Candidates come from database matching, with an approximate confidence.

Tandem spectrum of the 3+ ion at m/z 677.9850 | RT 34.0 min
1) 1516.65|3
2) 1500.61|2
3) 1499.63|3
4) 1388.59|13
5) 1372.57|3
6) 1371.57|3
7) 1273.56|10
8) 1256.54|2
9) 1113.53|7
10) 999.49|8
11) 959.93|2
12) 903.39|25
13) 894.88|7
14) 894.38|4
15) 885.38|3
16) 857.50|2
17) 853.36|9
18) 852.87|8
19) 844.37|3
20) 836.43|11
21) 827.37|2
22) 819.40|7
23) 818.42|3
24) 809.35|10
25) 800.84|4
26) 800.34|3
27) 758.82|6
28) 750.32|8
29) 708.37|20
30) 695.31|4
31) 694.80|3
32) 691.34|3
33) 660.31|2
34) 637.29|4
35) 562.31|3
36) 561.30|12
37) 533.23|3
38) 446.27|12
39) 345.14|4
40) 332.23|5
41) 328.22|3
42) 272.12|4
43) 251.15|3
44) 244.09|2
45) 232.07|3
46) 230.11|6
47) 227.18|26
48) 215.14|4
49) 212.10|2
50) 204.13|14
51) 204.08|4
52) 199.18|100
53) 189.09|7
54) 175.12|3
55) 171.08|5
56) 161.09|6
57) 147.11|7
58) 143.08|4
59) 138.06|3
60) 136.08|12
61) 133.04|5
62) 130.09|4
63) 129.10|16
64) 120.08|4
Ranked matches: {"LITSTQDC[Carbamidomethyl]NYQFDNKGK": 0.99}
Modified residues: carbamidomethylation on C8
Formula: C86H134N24O31S
Intensity explained: 88%
Protein: Apolipoprotein Ba (apoba, A0A8C4DSJ0)
Residues: 224-240
Residues whose order the peaks leave open: none
Peaks accounted for: 147.11 (y1); 204.13 (y2); 332.23 (y3); 446.27 (y4); 561.30 (y5); 708.37 (y6); 836.43 (y7); 999.49 (y8); 1113.53 (y9); 1273.56 (y10); 637.29 (y10^2); 1388.59 (y11); 694.80 (y11^2); 1516.65 (y12); 758.82 (y12^2); 809.35 (y13^2); 852.87 (y14^2); 903.39 (y15^2); 959.93 (y16^2); 227.18 (b2); 328.22 (b3); 129.10 (y1-H2O); 130.09 (y1-NH3); 691.34 (y6-NH3); 818.42 (y7-H2O); 819.40 (y7-NH3); 1256.54 (y10-NH3); 1371.57 (y11-NH3); 1499.63 (y12-NH3); 750.32 (y12-NH3^2); 800.34 (y13-H2O^2); 800.84 (y13-NH3^2); 894.38 (y15-H2O^2); 894.88 (y15-NH3^2); 199.18 (a2); 161.09 (int TS-CO); 171.08 (int TS-H2O); 189.09 (int TS); 212.10 (int TQ-H2O); 215.14 (int IT); 230.11 (int TQ); 244.09 (int QD); 345.14 (int TQD); 120.08 (imm. F); 133.04 (imm. C(cam)); 136.08 (imm. Y); 1372.57 (y11-NH3 isotope)

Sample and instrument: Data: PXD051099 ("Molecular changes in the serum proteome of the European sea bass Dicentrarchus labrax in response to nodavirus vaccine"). Organism of origin: Dicentrarchus labrax. The sample: material: blood serum. The digesting enzyme was trypsin. Instrument: Orbitrap Exploris 480.